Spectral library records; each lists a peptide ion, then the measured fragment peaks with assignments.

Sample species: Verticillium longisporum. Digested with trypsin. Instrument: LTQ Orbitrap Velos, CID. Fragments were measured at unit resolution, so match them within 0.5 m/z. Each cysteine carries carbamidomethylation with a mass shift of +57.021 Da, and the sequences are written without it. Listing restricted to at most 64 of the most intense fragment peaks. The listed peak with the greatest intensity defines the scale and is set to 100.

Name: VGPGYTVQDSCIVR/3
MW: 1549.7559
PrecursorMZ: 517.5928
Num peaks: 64
187.13 14
201.25 11
274.47 21 y4++ or y2
329.07 12
337.22 11
360.97 12
366.05 20
387.40 34 y3
402.18 10
404.10 13
428.74 13
430.53 31
439.29 82 y7++
444.33 17
445.75 14
446.93 12
455.35 11
456.46 11
458.63 30
464.34 18
471.15 15
472.35 12
473.34 29
474.34 100 b5
476.04 20
477.33 19
478.62 13
481.19 27
488.79 19 y8++
489.76 12
490.48 11
491.13 14
495.47 25
499.31 40
500.30 86
501.03 37
503.47 26
505.66 35
508.32 84
509.44 29
530.39 29 y4-NH3 or y9-H2O++
539.34 40 y9++
547.37 50 y4
548.21 10 y4 13C
575.45 20 b6
582.90 14 b11++
604.13 20
634.33 12 y5
637.27 28
646.58 20
662.69 11
674.34 36 b7
675.62 11
683.67 19
688.70 37
717.31 11
718.99 18
733.23 10
740.16 11
749.36 33 y6
785.97 11
802.49 12 b8
819.46 15
877.44 16 y7
Reliability: very strong, 99%

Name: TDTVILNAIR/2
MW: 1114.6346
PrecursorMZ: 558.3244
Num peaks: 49
175.29 6 y1
217.12 5 b2
288.24 15 y2
300.28 3 b3-H2O
318.12 3 b3
353.11 1
355.27 1
359.46 8 y3
371.13 3
389.31 2 a4
399.24 18 b4-H2O
416.99 13 b4
427.10 2
441.28 7
450.35 3 y8++
473.42 41 y4
493.50 2
502.39 2
512.26 11 b5-H2O
530.25 21 b5
535.97 1
538.08 3
539.58 1
540.68 10
548.51 2
549.36 100 prec-H2O++
586.52 49 y5
598.63 1
625.41 8 b6-H2O
643.28 17 b6
673.68 6
699.52 66 y6
721.54 1
722.69 1
739.56 1
740.46 3 b7-NH3
751.76 25
752.63 2
757.44 2 b7
787.33 3
798.45 10 y7
805.59 1
810.34 3 b8-H2O
811.40 6 b8-NH3
828.32 11 b8
899.74 17 y8
923.57 5 b9-H2O
924.41 4
941.40 12 b9
Reliability: very strong, 99%